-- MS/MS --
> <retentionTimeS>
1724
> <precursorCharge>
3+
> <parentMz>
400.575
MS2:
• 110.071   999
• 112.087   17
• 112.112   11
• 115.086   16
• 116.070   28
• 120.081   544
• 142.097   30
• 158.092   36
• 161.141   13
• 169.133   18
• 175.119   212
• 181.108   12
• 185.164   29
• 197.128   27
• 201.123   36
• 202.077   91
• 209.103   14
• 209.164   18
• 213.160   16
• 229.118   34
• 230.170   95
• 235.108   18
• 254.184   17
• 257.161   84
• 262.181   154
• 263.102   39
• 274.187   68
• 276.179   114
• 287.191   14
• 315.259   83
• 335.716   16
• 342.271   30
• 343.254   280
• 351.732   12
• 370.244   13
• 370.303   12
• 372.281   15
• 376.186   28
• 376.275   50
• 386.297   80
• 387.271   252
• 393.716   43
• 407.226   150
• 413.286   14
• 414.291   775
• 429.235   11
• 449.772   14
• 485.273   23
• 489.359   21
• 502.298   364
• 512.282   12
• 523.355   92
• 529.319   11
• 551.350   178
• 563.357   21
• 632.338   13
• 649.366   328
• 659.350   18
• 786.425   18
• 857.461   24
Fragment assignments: Imm-H = 110.071, b2 = 414.291, Imm-F = 120.081, y4 = 502.298, y5 = 649.366, b1 = 343.254, y3 = 387.271, y1 = 175.119, b3 = 551.350, b5++ = 407.226, b3++ = 276.179, whole tag = 230.170, a3 = 523.355, y2-NH3 = 257.161, a1 = 315.259, a2 = 386.297, y2 = 274.187, y6++ = 393.716, internal-FD = 263.102, internal-DI-CO = 201.123, y1-NH3 = 158.092, internal-DI = 229.118, internal-IV-CO = 185.164, internal-FDI = 376.186, y7 = 857.461, y4-NH3 = 485.273, internal-FD-CO = 235.108, y6 = 786.425, Imm-R-NH3 = 112.087, internal-IV = 213.160, internal-AH = 209.103, y3-NH3 = 370.244, y5-NH3 = 632.338, internal-AH-CO = 181.108, y7++ = 429.235
Sequence: (+229.16)-IAHFDIVR
Certainty: confident, 99%
Mods: a TMT 6/10/11-plex tag on the N-terminus; Calculated monoisotopic mass: 1198.7025 Da; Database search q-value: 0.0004; Neutral mass: 1198.703 Da; Specificity: one end was not made by the enzyme

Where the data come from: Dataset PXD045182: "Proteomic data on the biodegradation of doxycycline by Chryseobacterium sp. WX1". Sample source (organism): Chryseobacterium sp. P567. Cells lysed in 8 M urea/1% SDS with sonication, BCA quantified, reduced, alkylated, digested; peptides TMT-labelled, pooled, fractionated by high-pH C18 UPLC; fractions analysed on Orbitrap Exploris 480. Recorded for this sample: strain: WX1; material: cells; time: 24 h; medium: doxycycline degradation medium. The protease here was trypsin. Instrument: Orbitrap Exploris 480, HCD.